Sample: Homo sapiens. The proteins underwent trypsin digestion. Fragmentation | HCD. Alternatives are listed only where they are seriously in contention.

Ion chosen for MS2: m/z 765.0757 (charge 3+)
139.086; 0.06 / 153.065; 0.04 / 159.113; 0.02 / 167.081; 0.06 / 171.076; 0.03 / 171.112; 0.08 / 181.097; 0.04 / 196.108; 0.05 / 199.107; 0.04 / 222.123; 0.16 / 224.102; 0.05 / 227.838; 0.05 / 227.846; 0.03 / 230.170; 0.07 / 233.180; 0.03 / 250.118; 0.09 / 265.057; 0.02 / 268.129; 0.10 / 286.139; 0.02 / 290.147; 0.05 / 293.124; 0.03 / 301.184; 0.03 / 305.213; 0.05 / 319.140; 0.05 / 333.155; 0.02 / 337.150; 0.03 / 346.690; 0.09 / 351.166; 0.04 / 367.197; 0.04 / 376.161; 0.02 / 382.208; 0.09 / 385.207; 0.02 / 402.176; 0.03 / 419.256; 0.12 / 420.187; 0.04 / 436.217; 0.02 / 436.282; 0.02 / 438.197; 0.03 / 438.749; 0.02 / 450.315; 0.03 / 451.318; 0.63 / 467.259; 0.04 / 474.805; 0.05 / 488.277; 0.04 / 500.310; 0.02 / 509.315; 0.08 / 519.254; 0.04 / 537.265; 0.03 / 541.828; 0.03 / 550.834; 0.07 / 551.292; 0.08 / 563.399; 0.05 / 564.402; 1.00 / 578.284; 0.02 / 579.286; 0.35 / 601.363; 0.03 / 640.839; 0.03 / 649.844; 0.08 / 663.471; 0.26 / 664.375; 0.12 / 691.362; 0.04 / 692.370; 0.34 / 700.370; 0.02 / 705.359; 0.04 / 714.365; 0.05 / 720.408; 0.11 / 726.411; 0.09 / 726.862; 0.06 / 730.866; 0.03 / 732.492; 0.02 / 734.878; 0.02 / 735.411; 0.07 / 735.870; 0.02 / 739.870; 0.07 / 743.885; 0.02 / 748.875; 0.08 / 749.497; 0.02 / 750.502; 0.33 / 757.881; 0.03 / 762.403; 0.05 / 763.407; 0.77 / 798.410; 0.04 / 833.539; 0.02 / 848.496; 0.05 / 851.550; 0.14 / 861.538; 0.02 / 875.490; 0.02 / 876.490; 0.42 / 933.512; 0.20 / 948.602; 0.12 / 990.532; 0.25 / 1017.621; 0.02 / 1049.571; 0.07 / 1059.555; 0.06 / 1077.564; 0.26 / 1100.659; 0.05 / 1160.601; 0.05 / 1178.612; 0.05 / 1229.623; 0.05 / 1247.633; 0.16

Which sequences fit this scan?
(+304.21)-NC(+57.02)LALGGSTS(+79.97)PTSVIK(+304.21) (0.99)

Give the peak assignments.
451.32  y1
564.40  y2
663.47  y3
750.50  y4
851.55  y5
948.60  y6
474.81  y6²⁺
419.26  b1
579.29  b2
692.37  b3
763.41  b4
876.49  b5
933.51  b6
990.53  b7
1077.56  b8
1178.61  b9
732.49  y4-H2O
833.54  y5-H2O
1017.62  y7-H3PO4
509.32  y7-H3PO4²⁺
1059.56  b8-H2O
1160.60  b9-H2O
1247.63  b10-H3PO4
551.29  a2
664.38  a3
735.41  a4
848.50  a5
1049.57  a8
171.11  internal LG
181.10  internal PT-H2O
199.11  internal PT
265.06  internal S(+79.97)P
268.13  internal PTS-H2O
286.14  internal PTS
385.21  internal PTSV
305.21  intact tag

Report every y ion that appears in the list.
y1, y2, y3, y4, y5 and y6.